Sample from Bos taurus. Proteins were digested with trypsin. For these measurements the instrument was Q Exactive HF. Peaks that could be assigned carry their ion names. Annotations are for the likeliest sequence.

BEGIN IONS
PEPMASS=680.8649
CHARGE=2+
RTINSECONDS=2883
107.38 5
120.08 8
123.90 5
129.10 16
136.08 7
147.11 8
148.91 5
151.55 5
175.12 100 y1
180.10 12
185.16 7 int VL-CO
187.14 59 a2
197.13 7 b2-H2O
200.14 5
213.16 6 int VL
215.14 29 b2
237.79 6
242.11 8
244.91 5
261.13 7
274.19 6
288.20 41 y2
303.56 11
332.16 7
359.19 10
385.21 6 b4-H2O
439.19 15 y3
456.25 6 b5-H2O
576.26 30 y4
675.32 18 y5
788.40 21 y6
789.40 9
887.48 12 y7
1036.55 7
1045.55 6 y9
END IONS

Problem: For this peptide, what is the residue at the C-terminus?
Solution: R = arginine.

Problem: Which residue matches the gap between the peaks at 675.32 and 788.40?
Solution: The gap equals 113.08 and corresponds to leucine or isoleucine (L/I), which has a residue mass of 113.08.

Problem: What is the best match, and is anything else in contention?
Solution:
  TITSAVLVHC[Trioxidation]LR, 90%

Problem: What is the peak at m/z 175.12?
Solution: mz=175.12; ion=y1; description=the last residue (R), charge 1+

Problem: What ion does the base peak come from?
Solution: m/z 175.12 represents y1, namely the last residue (R), charge 1+.